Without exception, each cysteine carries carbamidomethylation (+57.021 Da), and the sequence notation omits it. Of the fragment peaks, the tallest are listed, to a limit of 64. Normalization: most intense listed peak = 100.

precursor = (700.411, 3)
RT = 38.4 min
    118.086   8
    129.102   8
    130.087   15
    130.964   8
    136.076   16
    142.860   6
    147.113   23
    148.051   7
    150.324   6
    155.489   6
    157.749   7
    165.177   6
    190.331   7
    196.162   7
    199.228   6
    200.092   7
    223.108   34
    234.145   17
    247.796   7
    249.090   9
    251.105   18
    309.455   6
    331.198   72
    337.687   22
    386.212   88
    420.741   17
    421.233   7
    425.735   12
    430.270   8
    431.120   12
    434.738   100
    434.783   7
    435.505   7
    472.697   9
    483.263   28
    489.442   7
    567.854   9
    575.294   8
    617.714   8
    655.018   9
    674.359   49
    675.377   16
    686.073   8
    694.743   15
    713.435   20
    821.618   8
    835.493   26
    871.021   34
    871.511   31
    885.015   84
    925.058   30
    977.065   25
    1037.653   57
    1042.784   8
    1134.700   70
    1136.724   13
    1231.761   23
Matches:
  SYPARVPPPPPIARAVVPSK [99%]
Molecular formula: C98H159N27O24
Calculated mass: 2098.2051 Da
Share of listed intensity explained: 74%
Backbone bonds with an ion: 11 of 19
Protein's organism: Homo sapiens
Measured neutral mass: 2098.211 Da
Residues whose order the peaks leave open: S1-Y2, P3-R5, P11-V16
Fragment annotation: y1-H2O (129.102), y1-NH3 (130.087), imm. Y (136.076), y1 (147.113), a2 (223.108), y2 (234.145), b2 (251.105), y3 (331.198), b6 2+ (337.687), b7 2+ (386.212), b8-H2O 2+ (425.735), y4 (430.270), b8 2+ (434.738), b9 2+ (483.263), y11 2+ (567.854), b5 (575.294), b6 (674.359), parent-NH3 3+ (694.743), y14 2+ (713.435), b16 2+ (835.493), b17 2+ (885.015), y18 2+ (925.058), b19 2+ (977.065), y10 (1037.653), y11 (1134.700), y12 (1231.761)

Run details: Sample: Homo sapiens. Acquired with HCD fragmentation.